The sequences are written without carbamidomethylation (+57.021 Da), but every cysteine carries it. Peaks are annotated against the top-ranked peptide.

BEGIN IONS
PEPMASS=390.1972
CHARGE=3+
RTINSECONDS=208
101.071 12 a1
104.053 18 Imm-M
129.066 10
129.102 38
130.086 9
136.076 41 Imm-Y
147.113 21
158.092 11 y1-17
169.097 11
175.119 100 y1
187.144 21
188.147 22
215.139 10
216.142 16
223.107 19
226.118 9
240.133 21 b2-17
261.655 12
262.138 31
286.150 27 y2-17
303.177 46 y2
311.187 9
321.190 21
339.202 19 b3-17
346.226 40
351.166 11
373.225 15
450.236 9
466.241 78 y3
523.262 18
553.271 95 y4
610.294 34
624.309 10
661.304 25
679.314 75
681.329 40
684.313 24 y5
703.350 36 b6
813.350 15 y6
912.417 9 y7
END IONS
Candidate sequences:
#1 QKVEMSYQR (confidence 99%)
Mods: none; Elemental formula: C49H81N15O16S; Mass error: -0.7 ppm; Stretches of unproven order: Q1-K2

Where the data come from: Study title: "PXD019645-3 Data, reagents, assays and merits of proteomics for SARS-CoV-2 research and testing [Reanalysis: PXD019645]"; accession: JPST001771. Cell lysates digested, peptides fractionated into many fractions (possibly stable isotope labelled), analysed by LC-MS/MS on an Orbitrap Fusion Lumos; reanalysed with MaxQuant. Conditions of this sample: material: cells. The digesting enzyme was trypsin. The spectra were recorded on Orbitrap Fusion Lumos.